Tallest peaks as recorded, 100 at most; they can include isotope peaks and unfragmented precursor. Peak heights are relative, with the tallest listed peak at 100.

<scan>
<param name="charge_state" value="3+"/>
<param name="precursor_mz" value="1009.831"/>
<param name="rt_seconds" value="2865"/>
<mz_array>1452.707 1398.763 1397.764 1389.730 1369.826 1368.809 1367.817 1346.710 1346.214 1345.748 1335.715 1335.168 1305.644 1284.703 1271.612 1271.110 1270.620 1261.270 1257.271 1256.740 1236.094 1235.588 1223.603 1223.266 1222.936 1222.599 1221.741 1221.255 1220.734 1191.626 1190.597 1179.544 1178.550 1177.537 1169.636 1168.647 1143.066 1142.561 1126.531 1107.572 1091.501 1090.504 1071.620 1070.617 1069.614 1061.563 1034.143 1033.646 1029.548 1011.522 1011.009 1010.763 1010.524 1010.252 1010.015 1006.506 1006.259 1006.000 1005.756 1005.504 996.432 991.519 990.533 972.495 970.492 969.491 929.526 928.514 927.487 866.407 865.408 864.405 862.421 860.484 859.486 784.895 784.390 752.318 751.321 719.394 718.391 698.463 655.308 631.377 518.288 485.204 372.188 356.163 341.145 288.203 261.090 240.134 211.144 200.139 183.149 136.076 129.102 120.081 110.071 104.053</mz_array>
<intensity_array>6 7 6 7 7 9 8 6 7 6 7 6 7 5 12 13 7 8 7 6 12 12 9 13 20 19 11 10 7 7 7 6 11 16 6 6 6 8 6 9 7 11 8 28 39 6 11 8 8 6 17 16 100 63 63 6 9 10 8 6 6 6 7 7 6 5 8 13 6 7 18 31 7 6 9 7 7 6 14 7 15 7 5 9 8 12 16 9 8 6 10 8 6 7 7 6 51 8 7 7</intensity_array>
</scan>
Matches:
#1 MYRGQDLPESPNELNDVPLLDILEEK	90%
Mods: none | Chemical formula: C132H211N33O46S | Intensity explained: 28% | Bonds covered: 9 of 25 | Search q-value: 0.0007 | Protein's organism: Akkermansia muciniphila | Order not fixed by the main ion series: M1-D6, P8-E9, P11-L14, N15-V17, P18-L19, L20-D21, L23-K26
Marked peaks: 104.053 [imm. M], 129.102 [y1-H2O], 136.076 [imm. Y], 341.145 [PNE internal], 518.288 [y4], 631.377 [y5], 751.321 [b6], 752.318 [b6 iso1], 859.486 [y7], 860.484 [y7 iso1], 864.405 [b7], 865.408 [b7 iso1], 866.407 [b7 iso2], 969.491 [y17²⁺], 1069.614 [y9], 1070.617 [y9 iso1], 1071.620 [y9 iso2], 1090.504 [b9], 1091.501 [b9 iso1], 1177.537 [b10], 1178.550 [b10 iso1], 1179.544 [b10 iso2], 1397.764 [y12], 1398.763 [y12 iso1]

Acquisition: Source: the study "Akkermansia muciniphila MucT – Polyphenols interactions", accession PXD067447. Source organism: Akkermansia muciniphila ATCC BAA-835. Sample details: strain: MucT (ATCC BAA-835); material: cells; medium: basal medium; treatment: vehicle control; time: 12 h. Enzymatic digestion was performed using trypsin. Instrument: Orbitrap Exploris 480; fragmentation: HCD.